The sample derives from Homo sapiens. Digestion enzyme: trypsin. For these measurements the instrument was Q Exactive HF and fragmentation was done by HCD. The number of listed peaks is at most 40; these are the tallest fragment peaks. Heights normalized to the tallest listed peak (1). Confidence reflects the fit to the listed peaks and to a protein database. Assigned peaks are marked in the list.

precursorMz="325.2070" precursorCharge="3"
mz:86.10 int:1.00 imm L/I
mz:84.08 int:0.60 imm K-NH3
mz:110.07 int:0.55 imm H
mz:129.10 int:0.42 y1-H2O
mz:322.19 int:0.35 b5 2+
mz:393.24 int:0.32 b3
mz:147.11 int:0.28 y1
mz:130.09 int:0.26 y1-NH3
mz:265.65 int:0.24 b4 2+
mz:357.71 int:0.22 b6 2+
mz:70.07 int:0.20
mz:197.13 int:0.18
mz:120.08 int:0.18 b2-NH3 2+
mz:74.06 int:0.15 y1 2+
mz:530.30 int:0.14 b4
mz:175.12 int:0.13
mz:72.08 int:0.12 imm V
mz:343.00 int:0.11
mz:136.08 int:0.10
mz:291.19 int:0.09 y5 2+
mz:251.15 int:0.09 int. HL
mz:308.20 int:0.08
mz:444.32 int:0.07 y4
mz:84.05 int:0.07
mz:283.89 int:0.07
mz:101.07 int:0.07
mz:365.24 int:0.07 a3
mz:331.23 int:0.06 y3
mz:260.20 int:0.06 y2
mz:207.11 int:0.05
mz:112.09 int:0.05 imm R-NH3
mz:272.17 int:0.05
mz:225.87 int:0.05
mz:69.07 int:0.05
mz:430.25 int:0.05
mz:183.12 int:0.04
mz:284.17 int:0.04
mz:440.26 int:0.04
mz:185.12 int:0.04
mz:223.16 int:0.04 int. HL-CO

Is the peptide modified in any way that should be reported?
No, there is none to report.

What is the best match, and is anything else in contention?
RVHHLALK, 99%

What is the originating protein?
Protein GPR107 (GPR107, Q5VW38), residues 40 to 47.